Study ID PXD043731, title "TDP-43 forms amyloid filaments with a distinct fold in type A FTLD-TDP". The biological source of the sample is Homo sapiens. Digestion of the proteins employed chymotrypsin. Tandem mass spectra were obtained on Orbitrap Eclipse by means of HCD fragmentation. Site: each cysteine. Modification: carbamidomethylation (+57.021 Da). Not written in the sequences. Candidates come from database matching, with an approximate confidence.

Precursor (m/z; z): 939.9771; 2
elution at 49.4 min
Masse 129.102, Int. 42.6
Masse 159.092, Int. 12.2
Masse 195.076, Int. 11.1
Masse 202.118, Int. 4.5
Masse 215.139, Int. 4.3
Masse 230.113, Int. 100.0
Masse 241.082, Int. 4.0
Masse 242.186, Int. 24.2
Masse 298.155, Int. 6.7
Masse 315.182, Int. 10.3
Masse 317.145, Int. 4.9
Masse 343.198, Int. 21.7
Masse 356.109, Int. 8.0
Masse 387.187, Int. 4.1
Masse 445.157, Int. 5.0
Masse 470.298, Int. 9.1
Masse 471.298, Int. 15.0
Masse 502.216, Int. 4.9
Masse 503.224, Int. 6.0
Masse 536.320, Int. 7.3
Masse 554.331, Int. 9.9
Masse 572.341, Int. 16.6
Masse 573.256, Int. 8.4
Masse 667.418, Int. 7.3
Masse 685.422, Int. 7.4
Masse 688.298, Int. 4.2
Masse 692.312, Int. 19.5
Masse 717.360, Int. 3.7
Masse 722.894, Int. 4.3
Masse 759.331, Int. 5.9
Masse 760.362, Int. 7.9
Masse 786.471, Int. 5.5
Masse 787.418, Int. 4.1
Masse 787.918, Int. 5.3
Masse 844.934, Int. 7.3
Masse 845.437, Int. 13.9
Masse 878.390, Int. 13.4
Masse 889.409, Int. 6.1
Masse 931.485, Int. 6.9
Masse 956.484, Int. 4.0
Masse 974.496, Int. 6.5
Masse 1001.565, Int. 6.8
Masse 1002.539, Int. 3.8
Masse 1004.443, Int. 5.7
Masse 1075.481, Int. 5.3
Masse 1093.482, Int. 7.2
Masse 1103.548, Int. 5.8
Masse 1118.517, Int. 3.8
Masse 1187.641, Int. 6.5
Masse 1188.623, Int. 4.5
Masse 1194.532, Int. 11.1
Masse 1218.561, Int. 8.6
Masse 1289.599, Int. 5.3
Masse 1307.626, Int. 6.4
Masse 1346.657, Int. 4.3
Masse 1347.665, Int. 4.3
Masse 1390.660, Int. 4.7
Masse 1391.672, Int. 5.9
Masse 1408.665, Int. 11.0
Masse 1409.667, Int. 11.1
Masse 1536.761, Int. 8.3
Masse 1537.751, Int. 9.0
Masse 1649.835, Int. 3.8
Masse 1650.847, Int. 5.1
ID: TQLKTITSQWKEEDAT
Certainty: 0.99
Next best: n/a
Monoisotopic mass: 1877.9371 Da | Mass error: +1.4 ppm | Matched intensity: 70% | Bonds covered: 11 of 15 | Protein match: Methylmalonate-semialdehyde/malonate-semialdehyde dehydrogenase [acylating], mitochondrial (ALDH6A1, Q02252) | Position in protein: 507-522 | Protein's organism: Homo sapiens | Stretches of unproven order: T1-Q2, S8-Q9, K11-E12, A15-T16
Fragment assignments:
mz,ion
230.113,b2
242.186,internal-LK
343.198,b3
692.312,y6
572.341,b5
471.298,b4
845.437,b14 2+ M+1
878.390,y7
159.092,immonium W
1194.532,y10
1409.667,y12 M+1
1408.665,y12
315.182,internal-WK
554.331,b5-H2O
1536.761,y13
760.362,y13-NH3 2+
685.422,b6
844.934,b14 2+
667.418,b6-H2O
1093.482,y9
1001.565,b9
1187.641,b10
1307.626,y11
503.224,internal-TSQW
1391.672,y12-H2O M+1
786.471,b7
1075.481,y9-H2O
1289.599,y11-H2O
787.918,b13 2+ M+1
1650.847,y14 M+1
445.157,internal-EEDA
502.216,internal-KEED
317.145,internal-TSQ
1390.660,y12-H2O
202.118,a2
722.894,b12 2+
215.139,internal-TI
387.187,internal-KEE
787.418,b13 2+
1649.835,y14